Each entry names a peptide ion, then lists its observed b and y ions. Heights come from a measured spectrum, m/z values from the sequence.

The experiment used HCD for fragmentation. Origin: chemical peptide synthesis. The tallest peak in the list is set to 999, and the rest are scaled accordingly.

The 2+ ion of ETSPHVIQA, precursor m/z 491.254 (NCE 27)
[218.114,726] "y2"
[231.098,409] "b2"
[326.158,45] "b6^2"
[331.198,91] "y3"
[382.701,91] "b7^2"
[446.730,136] "b8^2"
[552.241,136] "b5"
[567.325,272] "y5"
[651.310,409] "b6"
[664.378,363] "y6"
[751.410,681] "y7"
[764.394,999] "b7"
[852.457,136] "y8"
[892.452,227] "b8"

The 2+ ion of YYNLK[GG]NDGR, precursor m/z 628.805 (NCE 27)
[175.119,30] "y1"
[232.140,230] "y2"
[327.134,270] "b2"
[347.167,70] "y3"
[352.178,20] "y5^2"
[408.720,80] "y6^2"
[441.177,300] "b3"
[461.210,350] "y4"
[465.741,290] "y7^2"
[547.273,220] "y8^2"
[554.261,60] "b4"
[703.348,569] "y5"
[796.399,80] "b5"
[816.432,390] "y6"
[910.442,20] "b6"
[930.475,999] "y7"
[1025.469,50] "b7"
[1093.538,90] "y8"

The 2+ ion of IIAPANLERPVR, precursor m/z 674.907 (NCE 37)
[175.119,529] "y1"
[227.175,879] "b2"
[298.213,130] "b3"
[371.240,320] "y3"
[385.238,20] "y6^2"
[442.259,30] "y7^2"
[477.778,20] "y8^2"
[526.304,999] "y9^2"
[527.341,210] "y4"
[561.823,849] "y10^2"
[618.365,300] "y11^2"
[656.384,60] "y5"
[769.468,50] "y6"
[883.511,40] "y7"
[954.548,40] "y8"
[978.573,60] "b9"
[1051.601,340] "y9"
[1122.638,230] "y10"
[1174.694,70] "b11"
[1235.722,30] "y11"

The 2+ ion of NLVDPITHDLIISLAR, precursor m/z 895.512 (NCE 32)
[175.119,440] "y1"
[228.134,809] "b2"
[327.203,350] "b3"
[442.230,190] "b4"
[446.272,160] "y4"
[519.309,150] "y9^2"
[539.282,60] "b5"
[559.356,130] "y5"
[569.833,280] "y10^2"
[672.440,130] "y6"
[674.901,999] "y12^2"
[732.414,260] "y13^2"
[781.949,220] "y14^2"
[785.524,280] "y7"
[900.551,370] "y8"
[1037.610,480] "y9"
[1138.658,559] "y10"
[1251.742,120] "y11"
[1348.795,819] "y12"
[1463.822,460] "y13"

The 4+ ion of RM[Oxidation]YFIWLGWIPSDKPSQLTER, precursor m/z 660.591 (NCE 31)
[175.119,50] "y1"
[405.209,20] "y3"
[415.722,10] "y7^2"
[419.886,90] "y11^3"
[457.223,30] "b6^2"
[467.207,20] "b3"
[479.769,40] "y8^2"
[513.765,30] "b7^2"
[518.293,20] "y4"
[537.283,30] "y9^2"
[542.276,30] "b8^2"
[580.799,80] "y10^2"
[614.276,40] "b4"
[629.325,999] "y11^2"
[635.315,20] "b9^2"
[636.327,10] "b15^3"
[646.352,10] "y5"
[685.867,120] "y12^2"
[727.360,210] "b5"
[733.384,30] "y6"
[778.907,20] "y13^2"
[779.401,20] "b19^3"
[807.418,150] "y14^2"
[830.437,350] "y7"
[863.960,30] "y15^2"
[913.439,160] "b6"
[958.532,40] "y8"
[1026.523,50] "b7"
[1073.559,20] "y9"
[1083.544,140] "b8"
[1160.591,30] "y10"
[1257.643,130] "y11"
[1269.624,50] "b9"
[1382.708,20] "b10"

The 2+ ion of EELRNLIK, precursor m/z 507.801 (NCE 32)
[147.113,559] "y1"
[259.092,60] "b2"
[260.197,150] "y2"
[321.664,30] "b5^2"
[373.281,10] "y3"
[378.206,100] "b6^2"
[378.758,160] "y6^2"
[443.279,80] "y7^2"
[487.324,30] "y4"
[528.278,40] "b4"
[642.321,350] "b5"
[643.425,40] "y5"
[755.405,999] "b6"
[868.489,689] "b7"

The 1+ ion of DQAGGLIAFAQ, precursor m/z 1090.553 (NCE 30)
[147.076,290] "y1"
[218.114,270] "y2"
[244.093,250] "b2"
[315.130,200] "b3"
[365.182,180] "y3"
[429.173,330] "b5"
[436.219,70] "y4"
[542.257,999] "b6"
[549.303,120] "y5"
[655.341,350] "b7"
[726.378,260] "b8"
[873.446,80] "b9"

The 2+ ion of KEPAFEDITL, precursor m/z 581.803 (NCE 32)
[132.102,420] "y1"
[233.150,999] "y2"
[258.145,110] "b2"
[351.676,30] "b6^2"
[409.190,40] "b7^2"
[426.235,110] "b4"
[516.256,70] "b9^2"
[573.303,170] "b5"
[702.346,130] "b6"
[817.373,959] "b7"
[905.461,20] "y8"
[930.457,420] "b8"
[1031.504,120] "b9"